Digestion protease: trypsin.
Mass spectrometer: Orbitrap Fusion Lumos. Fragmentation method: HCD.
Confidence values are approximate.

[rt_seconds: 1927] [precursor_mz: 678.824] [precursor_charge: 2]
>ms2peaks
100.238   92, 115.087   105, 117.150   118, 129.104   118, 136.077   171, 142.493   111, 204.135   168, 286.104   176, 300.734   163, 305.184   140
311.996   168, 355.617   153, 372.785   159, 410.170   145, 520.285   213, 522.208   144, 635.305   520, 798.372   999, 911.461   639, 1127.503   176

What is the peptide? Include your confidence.
AASSELYDQSTGK
Confidence: almost certain
Other contenders: none found

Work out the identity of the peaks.
115.087 a2, 129.104 y1-H2O, 136.077 imm. Y, 204.135 y2, 305.184 y3, 520.285 y5, 635.305 y6, 798.372 y7, 911.461 y8, 1127.503 y10